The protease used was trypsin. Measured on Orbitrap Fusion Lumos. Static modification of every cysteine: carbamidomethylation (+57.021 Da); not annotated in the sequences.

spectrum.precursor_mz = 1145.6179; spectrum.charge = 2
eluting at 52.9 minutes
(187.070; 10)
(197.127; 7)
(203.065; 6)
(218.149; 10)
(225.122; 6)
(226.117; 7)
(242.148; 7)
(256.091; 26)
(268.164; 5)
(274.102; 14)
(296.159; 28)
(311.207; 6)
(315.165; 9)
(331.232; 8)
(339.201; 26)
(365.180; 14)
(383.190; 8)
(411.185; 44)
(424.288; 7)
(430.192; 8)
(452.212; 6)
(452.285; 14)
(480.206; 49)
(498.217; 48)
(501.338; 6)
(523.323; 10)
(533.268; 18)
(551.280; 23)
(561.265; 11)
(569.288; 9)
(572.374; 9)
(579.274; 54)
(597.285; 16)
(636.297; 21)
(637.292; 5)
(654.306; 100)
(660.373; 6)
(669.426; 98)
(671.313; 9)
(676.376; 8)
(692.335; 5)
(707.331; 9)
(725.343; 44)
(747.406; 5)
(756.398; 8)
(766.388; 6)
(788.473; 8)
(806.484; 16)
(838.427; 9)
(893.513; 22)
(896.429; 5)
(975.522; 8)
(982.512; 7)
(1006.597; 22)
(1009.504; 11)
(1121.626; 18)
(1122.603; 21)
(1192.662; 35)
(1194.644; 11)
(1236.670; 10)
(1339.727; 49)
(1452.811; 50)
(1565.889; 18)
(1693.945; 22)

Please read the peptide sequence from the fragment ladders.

Precursor at m/z 1145.6179 and 2+, hence neutral mass 2289.221 Da.

Start at 19.018 (water plus a proton) and follow the y series from the C-terminus:
y2 218.149: +199.131 = a mass that would fit A + K
y3 331.232: +113.083 = L/I
y5 501.338: +170.106 = a mass that would fit A + V, or G + L/I
y6 572.374: +71.036 = A
y7 669.426: +97.052 = P
y8 806.484: +137.058 = H
y9 893.513: +87.029 = S
y10 1006.597: +113.084 = L/I
y11 1121.626: +115.029 = D
y12 1192.662: +71.036 = A
y13 1339.727: +147.065 = F
y14 1452.811: +113.084 = L/I
y15 1565.889: +113.078 = L/I
y 1693.945: +128.056 = a mass that would fit Q, or A + G
Final y -> MH+: 596.28 = a gap, not read here

b ladder from the N-terminus, baseline proton = 1.007:
b 225.122: +224.115 = a gap, not read here
b 296.159: +71.037 = A
b 411.185: +115.026 = D
b 498.217: +87.032 = S
b 597.285: +99.068 = V
b 654.306: +57.021 = G
b 725.343: +71.037 = A
b 838.427: +113.084 = L/I

Together the steps give <gap 224.115>ADSVGALLFADLSHPA<gap 170.106>L<gap 199.131>, with each open stretch written as its mass. Leu and Ile weigh the same, so both are written L.

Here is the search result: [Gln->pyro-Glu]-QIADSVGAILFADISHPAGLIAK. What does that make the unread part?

224.115 = [Gln->pyro-Glu]-QI (calculated 224.116)
170.106 = GL (calculated 170.106)
199.131 = AK (calculated 199.132)
The whole peptide comes to 2289.237 Da, against 2289.221 measured.

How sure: secure
Identified fragments:
AD internal: 187.070
a2: 197.127
DS internal: 203.065
y2: 218.149
b2: 225.122
PAG internal: 226.117
GAI internal: 242.148
ADS-H2O internal: 256.091
a3: 268.164
ADS internal: 274.102
b3: 296.159
SVGA internal: 315.165
y3: 331.232
PAGL internal: 339.201
a4: 383.190
b4: 411.185
PAGLI internal: 452.285
b5-H2O: 480.206
b5: 498.217
y5: 501.338
PAGLIA internal: 523.323
a6: 569.288
y6: 572.374
b6-H2O: 579.274
b6: 597.285
b7-H2O: 636.297
b7: 654.306
y7: 669.426
b8-H2O: 707.331
b8: 725.343
y8: 806.484
b9: 838.427
y9: 893.513
y10: 1006.597
y11: 1121.626
y12: 1192.662
y13: 1339.727
y14: 1452.811
y15: 1565.889
y17: 1693.945